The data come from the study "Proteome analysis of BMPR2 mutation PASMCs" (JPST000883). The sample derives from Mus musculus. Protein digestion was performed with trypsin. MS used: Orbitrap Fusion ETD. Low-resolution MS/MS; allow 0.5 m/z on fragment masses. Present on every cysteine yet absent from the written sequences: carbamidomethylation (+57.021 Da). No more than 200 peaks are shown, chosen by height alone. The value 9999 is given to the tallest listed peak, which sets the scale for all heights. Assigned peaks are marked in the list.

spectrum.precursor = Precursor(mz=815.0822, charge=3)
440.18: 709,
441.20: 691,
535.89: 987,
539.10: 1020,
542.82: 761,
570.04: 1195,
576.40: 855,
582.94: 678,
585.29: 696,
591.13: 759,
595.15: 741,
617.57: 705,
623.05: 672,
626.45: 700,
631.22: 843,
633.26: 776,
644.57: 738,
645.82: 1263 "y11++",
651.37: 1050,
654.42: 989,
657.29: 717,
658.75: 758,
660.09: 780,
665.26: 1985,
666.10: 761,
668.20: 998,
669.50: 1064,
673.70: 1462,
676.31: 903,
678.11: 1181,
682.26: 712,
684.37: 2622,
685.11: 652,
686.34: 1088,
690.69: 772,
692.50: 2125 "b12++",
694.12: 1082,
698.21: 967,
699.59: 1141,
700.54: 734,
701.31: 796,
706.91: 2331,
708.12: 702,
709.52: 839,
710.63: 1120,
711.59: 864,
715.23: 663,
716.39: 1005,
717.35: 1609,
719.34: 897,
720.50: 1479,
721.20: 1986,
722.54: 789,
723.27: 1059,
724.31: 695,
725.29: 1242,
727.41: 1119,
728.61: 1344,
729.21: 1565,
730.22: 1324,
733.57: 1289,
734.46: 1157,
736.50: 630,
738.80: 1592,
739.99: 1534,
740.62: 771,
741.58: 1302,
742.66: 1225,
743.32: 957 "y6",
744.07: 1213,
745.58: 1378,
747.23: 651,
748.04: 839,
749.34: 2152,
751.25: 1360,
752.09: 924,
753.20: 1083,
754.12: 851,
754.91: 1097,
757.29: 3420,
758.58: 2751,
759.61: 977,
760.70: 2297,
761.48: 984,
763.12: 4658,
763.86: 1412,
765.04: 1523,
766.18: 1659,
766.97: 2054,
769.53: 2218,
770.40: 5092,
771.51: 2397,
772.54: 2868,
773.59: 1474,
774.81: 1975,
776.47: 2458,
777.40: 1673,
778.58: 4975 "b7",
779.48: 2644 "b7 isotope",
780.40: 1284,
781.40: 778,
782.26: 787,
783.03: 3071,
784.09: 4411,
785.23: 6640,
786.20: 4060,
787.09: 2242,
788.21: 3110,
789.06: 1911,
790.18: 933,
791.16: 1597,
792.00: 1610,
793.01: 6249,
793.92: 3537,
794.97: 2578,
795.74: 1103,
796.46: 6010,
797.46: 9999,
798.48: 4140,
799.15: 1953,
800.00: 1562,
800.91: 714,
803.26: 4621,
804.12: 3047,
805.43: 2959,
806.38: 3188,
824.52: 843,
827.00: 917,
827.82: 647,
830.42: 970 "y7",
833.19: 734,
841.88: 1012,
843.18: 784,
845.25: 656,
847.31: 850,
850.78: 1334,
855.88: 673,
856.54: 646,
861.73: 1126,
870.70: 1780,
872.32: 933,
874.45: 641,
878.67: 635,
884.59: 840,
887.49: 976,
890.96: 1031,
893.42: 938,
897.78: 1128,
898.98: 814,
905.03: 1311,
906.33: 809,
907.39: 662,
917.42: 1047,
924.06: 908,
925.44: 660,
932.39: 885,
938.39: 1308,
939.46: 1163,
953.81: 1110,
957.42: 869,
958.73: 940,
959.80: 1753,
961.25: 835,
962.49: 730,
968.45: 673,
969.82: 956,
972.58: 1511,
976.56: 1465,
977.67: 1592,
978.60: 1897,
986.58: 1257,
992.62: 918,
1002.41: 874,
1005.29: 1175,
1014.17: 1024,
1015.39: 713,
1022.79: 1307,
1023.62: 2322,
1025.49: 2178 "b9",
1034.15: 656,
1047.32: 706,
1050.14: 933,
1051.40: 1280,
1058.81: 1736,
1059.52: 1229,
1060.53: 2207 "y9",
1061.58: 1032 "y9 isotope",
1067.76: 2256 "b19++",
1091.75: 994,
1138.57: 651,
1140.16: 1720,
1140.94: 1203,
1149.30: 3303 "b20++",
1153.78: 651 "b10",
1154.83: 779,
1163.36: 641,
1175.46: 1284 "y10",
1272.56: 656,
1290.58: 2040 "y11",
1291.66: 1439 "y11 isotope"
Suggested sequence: QGRPIILCSKDDTESSKFAYK
Certainty: near certain, 99%
Other possibilities: -
Modifications: only the fixed ones | Formula: C106H171N29O35S | Protein's organism: Mus musculus